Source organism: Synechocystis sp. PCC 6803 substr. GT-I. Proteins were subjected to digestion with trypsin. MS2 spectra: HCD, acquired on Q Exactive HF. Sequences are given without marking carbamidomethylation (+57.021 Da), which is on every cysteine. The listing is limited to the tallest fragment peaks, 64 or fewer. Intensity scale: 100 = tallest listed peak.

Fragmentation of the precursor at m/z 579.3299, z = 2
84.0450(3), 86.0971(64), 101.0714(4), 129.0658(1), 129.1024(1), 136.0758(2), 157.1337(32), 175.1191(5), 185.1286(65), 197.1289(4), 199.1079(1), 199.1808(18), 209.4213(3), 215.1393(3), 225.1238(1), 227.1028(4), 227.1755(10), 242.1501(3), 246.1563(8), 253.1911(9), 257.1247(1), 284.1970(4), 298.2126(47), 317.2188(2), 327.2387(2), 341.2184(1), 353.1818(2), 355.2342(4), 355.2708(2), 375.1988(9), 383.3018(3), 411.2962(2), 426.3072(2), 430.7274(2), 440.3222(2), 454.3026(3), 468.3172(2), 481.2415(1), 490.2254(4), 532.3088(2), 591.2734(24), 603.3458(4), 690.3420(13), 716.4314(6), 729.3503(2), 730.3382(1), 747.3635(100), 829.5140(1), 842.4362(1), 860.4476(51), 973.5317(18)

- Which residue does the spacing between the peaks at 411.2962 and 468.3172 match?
  Spacing 57.0210 -> glycine (G), residue mass 57.0215.

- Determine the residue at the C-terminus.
  Arginine, written R.

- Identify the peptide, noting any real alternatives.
  - ALLLGVTDEAR: 99%

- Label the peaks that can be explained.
  747.3635 is y7 | 185.1286 is b2 | 86.0971 is imm. L/I | 860.4476 is y8 | 298.2126 is b3 | 157.1337 is a2 | 591.2734 is y5 | 973.5317 is y9 | 199.1808 is int(LL-CO) | 690.3420 is y6 | 227.1755 is int(LL) | 375.1988 is y3 | 246.1563 is y2 | 175.1191 is y1 | 490.2254 is y4 | 284.1970 is int(LLG) | 84.0450 is imm. E-H2O | 383.3018 is a4 | 430.7274 is y8^2 | 411.2962 is b4 | 468.3172 is b5 | 729.3503 is y7-H2O | 440.3222 is a5 | 730.3382 is y7-NH3 | 842.4362 is y8-H2O
Likely co-fragmented peptide: EIQQYNQILASQGLK (3+, m/z 578.31): 317.2188 is y3 | 532.3088 is y5 | 603.3458 is y6 | 716.4314 is y7 | 829.5140 is y8